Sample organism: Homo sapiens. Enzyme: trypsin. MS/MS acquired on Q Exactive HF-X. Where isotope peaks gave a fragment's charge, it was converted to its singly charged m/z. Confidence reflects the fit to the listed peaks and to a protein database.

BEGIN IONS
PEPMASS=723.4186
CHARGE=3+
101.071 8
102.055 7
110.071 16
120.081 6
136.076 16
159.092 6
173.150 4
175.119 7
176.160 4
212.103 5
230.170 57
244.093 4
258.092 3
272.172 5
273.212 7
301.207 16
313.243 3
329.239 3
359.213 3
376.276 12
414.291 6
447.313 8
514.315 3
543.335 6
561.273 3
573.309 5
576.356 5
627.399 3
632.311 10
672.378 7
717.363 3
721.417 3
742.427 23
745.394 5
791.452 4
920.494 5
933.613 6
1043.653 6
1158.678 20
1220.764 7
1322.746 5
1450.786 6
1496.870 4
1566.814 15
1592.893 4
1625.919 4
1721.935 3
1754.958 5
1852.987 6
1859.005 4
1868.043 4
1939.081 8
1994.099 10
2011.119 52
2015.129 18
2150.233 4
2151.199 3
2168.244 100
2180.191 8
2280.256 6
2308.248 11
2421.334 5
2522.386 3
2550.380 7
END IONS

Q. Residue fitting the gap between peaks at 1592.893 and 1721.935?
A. They sit 129.042 apart, and that matches glutamate (E) (residue mass 129.043).

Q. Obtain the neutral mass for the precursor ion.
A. Mass (neutral) 2167.234 Da, computed as (m/z − 1.00728) × 3.

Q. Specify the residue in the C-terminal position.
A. K, lysine.

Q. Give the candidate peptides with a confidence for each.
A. (tmt)-AIEEFESSLK(tmt)EAK(tmt)
Conf.: very high, 99%

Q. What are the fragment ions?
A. 2168.244: precursor; 230.170: tag ion; 301.207: b1; 376.276: y1; 447.313: y2; 102.055: imm E; 1220.764: y7; 672.378: b4; 273.212: a1; 414.291: b2; 543.335: b3; 120.081: imm F; 933.613: y4; 576.356: y3; 1754.958: y11; 1868.043: y12; 1625.919: y10; 1496.870: y9; 1592.893: b10; 1721.935: b11

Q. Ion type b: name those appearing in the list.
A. b1, b2, b3, b4, b10 and b11.

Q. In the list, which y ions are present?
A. y1, y2, y3, y4, y7, y9, y10, y11 and y12.

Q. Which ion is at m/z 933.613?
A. The signal at m/z 933.613 is annotated y4: the last 4 residues (KEAK), charge 1+.

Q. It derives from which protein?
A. Dystonin (DST, Q03001), residues 647 to 659.